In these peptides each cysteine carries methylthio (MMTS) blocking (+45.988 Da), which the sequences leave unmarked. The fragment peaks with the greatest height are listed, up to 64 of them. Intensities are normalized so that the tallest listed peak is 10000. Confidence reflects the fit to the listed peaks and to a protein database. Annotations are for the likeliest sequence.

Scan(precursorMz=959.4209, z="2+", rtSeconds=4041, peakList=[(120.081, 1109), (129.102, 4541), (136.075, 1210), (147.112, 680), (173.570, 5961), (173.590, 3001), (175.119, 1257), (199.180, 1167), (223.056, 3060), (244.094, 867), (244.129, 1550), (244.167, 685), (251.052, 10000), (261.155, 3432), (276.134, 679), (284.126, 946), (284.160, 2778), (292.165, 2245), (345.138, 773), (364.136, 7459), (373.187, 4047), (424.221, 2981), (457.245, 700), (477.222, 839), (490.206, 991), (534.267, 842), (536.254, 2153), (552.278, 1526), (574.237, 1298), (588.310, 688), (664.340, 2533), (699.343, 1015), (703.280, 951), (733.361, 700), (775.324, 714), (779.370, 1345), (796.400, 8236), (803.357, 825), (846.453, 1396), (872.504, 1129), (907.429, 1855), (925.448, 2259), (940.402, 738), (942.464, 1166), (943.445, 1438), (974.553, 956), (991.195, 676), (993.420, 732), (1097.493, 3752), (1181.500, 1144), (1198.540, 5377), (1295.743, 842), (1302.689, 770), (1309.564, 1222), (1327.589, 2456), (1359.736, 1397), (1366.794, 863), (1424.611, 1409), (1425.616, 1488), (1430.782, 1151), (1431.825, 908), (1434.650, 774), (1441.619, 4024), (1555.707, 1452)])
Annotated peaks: b2 (251.05), y6 (796.40), b3 (364.14), y10 (1198.54), PFQ internal (373.19), y12 (1441.62), y9 (1097.49), y2 (261.16), a2 (223.06), y3 (424.22), y11 (1327.59), y7 (925.45), YK internal (292.17), PFQY internal (536.25), y7-H2O (907.43), y2-NH3 (244.13), y4 (552.28), y12-NH3 13C (1425.62), y12-NH3 (1424.61), y6-NH3 (779.37), b5-NH3 (574.24), y11-H2O (1309.56), immonium Y (136.08), y10-NH3 (1181.50), immonium F (120.08), y5 (699.34), b6-NH3 (703.28), NE internal (244.09), y4-H2O (534.27), b4 (477.22), FQ internal (276.13)
Interpretation: TCLLNETGDEPFQYKN
Confidence in the match: 0.99
Modifications: only the fixed ones; Precursor error: -0.6 ppm; Explained intensity: 64%; Bond coverage: 12 of 15; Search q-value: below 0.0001

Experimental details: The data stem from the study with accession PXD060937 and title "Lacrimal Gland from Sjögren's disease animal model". Sample source (organism): Mus musculus. Sample conditions: material: lacrimal gland; strain: BALB/c; health: healthy control; time: 38 weeks of age; extract: urea lysate, S-Trap tryptic digest. Proteolysis was carried out with trypsin. Data were collected with HCD fragmentation on Orbitrap Fusion ETD.